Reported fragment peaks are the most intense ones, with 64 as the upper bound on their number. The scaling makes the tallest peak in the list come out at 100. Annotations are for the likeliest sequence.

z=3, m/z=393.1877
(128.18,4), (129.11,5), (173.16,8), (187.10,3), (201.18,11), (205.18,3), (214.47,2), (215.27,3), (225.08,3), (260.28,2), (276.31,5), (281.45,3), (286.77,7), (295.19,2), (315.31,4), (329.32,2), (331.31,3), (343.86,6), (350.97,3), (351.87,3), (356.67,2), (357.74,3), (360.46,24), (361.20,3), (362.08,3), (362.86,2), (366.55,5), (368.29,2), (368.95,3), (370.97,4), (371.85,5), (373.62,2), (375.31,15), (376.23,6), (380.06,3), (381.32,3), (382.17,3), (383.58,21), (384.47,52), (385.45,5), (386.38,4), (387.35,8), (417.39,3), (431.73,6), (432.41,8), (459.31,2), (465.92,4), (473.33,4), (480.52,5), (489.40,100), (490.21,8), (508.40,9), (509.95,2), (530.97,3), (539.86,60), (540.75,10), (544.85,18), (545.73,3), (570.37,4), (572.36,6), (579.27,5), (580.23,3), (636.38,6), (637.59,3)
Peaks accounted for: y9++ (489.40); y10++ (539.86); b8++ (384.47); y10+++ (360.46); b8-H2O++ (375.31); b2 (201.18); parent-H2O+++ (387.35)
Best match: VTDGAGHEYTK
Confidence: likely, 80%
Other possibilities: none

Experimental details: The study's record names Bathymodiolus thermophilus and Bathymodiolus azoricus. The sample: material: gill tissue. Digestion: trypsin. The fragment scans are low resolution (about ±0.5 m/z).